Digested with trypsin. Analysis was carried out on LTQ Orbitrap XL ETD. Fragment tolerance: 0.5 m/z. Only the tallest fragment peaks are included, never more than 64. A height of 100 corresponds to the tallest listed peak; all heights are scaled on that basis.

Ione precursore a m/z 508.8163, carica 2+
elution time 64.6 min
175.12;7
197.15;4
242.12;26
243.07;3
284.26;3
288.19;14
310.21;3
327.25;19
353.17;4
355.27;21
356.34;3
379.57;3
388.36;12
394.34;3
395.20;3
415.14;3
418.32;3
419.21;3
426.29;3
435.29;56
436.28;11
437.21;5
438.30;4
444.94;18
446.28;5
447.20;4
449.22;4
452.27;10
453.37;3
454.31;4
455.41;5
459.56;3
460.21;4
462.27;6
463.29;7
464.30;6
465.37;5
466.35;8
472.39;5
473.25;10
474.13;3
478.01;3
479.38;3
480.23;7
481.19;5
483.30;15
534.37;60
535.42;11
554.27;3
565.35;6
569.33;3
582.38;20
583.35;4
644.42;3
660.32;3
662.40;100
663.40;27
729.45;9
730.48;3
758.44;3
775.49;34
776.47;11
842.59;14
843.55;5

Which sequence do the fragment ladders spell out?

The 2+ precursor ion, m/z 508.8163, has neutral mass 1015.618 Da.

y-ion ladder, read starting at the C-terminus, from H2O plus a proton (19.018):
y1 175.12: +156.10 = R
y2 288.19: +113.07 = L/I
y3 435.29: +147.10 = F
y4 534.37: +99.08 = V
y5 662.40: +128.03 = K/Q
y6 775.49: +113.09 = L/I
Last y ion to MH+: 241.14 = a gap consistent with K/Q + L/I

From the N-terminus, the b series, with one proton (1.007) as its origin:
b? 242.12: +241.11 = a gap consistent with K/Q + L/I
b? 355.27: +113.15 = L/I
b? 483.30: +128.03 = K/Q
b? 582.38: +99.08 = V
b? 729.45: +147.07 = F
b? 842.59: +113.14 = L/I
(MH+ - H2O) less the final b ion: 156.02 = R

The steps fix [gap 241.11]L(K/Q)VFLR, where a mass stands for residues that they leave open. Mass does not tell L from I, so L stands for either.

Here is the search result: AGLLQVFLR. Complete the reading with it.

The gap of 241.11 is AGL, calculated 241.143.
The whole peptide comes to 1015.618 Da, against 1015.618 measured.

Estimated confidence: 99%
Peak labels: 175.12 is y1; 242.12 is b3; 288.19 is y2; 327.25 is a4; 355.27 is b4; 356.34 is b4 M+1; 388.36 is y6^2; 418.32 is y3-NH3; 435.29 is y3; 436.28 is y3 M+1; 444.94 is y7^2; 466.35 is b5-NH3; 473.25 is y8^2; 483.30 is b5; 534.37 is y4; 535.42 is y4 M+1; 565.35 is b6-NH3; 582.38 is b6; 583.35 is b6 M+1; 644.42 is y5-H2O; 662.40 is y5; 663.40 is y5 M+1; 729.45 is b7; 730.48 is b7 M+1; 758.44 is y6-NH3; 775.49 is y6; 776.47 is y6 M+1; 842.59 is b8; 843.55 is b8 M+1